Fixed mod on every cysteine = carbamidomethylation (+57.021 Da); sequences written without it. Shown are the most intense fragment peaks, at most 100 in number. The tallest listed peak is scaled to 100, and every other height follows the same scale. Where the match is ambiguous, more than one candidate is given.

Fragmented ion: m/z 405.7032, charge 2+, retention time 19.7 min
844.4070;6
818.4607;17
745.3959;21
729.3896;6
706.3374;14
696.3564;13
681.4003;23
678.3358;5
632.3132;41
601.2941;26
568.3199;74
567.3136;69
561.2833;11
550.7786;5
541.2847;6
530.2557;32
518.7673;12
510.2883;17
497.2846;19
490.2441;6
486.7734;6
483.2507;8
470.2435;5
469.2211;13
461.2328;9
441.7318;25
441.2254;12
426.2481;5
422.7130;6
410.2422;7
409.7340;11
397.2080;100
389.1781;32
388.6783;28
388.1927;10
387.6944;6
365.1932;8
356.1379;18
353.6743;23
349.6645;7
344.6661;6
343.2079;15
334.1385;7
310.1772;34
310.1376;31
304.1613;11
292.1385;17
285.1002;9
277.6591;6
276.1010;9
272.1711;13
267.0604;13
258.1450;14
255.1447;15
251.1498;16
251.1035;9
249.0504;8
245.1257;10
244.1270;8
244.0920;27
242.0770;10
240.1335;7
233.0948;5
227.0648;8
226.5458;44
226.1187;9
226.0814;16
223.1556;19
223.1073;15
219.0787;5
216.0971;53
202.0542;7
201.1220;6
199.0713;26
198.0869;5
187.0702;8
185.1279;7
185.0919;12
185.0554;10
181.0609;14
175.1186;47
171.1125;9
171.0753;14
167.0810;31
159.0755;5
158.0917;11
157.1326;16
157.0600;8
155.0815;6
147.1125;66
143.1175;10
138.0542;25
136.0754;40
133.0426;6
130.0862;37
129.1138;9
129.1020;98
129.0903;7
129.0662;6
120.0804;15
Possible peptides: {"NEGISYK": "very strong, 99%"}
Modified residues: none | Chemical formula: C35H55N9O13 | Intensity explained: 33% | Bond coverage: 6 of 6 | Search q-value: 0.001 | From protein: Lysine--tRNA ligase (lysS, A0AAE6CDX0) | Taxon: Fervidobacterium changbaicum | Residues whose order the peaks leave open: none
Peak labels: 129.1020 y1-H2O, 130.0862 y1-NH3, 136.0754 imm Y, 147.1125 y1, 216.0971 a2, 226.0814 b2-H2O, 227.0648 b2-NH3, 240.1335 GIS-H2O internal, 244.0920 b2, 258.1450 GIS internal, 310.1772 y2, 397.2080 y3, 510.2883 y4, 567.3136 y5, 696.3564 y6
Likely interfering peptide: IAM(+15.99)HIAAM(+15.99)APR, charge 3, m/z 405.21; its peaks: 175.1186 y1, 185.1279 b2, 272.1711 y2, 343.2079 y3, 469.2211 b4, 490.2441 y4, 561.2833 y5

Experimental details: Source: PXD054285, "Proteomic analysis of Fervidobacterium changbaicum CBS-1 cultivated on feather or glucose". Origin (species): Fervidobacterium changbaicum. Comparative shotgun proteomics of the thermophilic bacterium Fervidobacterium changbaicum CBS-1 grown anaerobically on chicken feather or glucose as sole carbon source. Cellular proteome and exoproteome were analysed to find enzymes involved in feather keratin degradation. Digestion enzyme: trypsin. Tandem mass spectra were obtained on Orbitrap Exploris 480.